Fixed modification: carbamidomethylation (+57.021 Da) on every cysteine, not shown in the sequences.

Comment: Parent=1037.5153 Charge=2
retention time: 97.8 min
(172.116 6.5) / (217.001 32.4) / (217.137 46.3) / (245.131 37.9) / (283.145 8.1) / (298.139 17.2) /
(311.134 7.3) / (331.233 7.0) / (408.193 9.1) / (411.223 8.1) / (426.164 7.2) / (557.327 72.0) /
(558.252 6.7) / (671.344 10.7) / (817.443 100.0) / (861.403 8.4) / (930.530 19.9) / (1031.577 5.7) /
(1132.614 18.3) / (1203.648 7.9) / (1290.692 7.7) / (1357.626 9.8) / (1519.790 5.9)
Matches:
1. MIYFDNSATTLPYPEAIK (0.99)
Modified residues: none | Elemental formula: C96H144N20O29S | Mass error: +1.5 ppm | Cleavages seen: 10 of 17 | Protein: Aminotransferase (SMU_841, Q8DUR2) | Position in protein: 1-18 | Protein's organism: Streptococcus mutans
Peak labels: 217.137 = a2 | 245.131 = b2 | 298.139 = int(PEA) | 331.233 = y3 | 408.193 = b3 | 411.223 = int(PEAI) | 426.164 = int(YFD) | 557.327 = y5 | 558.252 = int(PYPEA) | 817.443 = y7 | 930.530 = y8 | 1031.577 = y9 | 1132.614 = y10 | 1203.648 = y11 | 1290.692 = y12

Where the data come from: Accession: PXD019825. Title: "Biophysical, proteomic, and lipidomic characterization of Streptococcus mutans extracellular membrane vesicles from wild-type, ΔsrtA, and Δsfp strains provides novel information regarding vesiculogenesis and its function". Sample: Streptococcus mutans serotype C. Sample details: material: cytoplasmic membrane; medium: Terleckyj defined medium; genotype: sfp deletion. Protease used: trypsin. These spectra were measured on Q Exactive HF.